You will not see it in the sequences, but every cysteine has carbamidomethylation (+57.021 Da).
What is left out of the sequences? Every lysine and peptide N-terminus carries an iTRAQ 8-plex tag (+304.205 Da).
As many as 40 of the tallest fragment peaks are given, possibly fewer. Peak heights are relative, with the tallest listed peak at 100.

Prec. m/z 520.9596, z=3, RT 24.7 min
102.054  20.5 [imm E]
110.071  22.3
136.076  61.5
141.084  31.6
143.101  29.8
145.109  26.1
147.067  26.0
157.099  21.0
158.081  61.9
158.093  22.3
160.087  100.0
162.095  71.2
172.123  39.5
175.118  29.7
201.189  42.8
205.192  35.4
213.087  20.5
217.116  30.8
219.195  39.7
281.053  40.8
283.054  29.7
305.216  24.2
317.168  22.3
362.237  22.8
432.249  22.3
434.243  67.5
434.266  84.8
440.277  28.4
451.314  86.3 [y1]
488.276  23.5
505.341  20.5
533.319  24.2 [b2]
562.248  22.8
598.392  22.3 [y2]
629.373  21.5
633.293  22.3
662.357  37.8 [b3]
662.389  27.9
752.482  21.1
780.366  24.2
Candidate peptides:
1) EVEM[Oxidation]GPFK (confidence 90%)
Modifications: oxidation on M4
Molecular formula: C56[13C]14H113N15[15N]2O20S
Calculated monoisotopic mass: 1559.8479 Da
Mass error: +5.8 ppm
Share of listed intensity explained: 13%
Bond coverage: 4 of 7
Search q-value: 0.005
Observed mass: 1559.857 Da
Residues the ladder does not order: E1-V2, M4-P6

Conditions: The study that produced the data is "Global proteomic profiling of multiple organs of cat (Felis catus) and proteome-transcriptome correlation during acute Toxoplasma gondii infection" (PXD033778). The sample under study is from Felis catus. Sample conditions: time: 7 days post-infection. Enzyme: trypsin. Note that the instrument was TripleTOF 5600.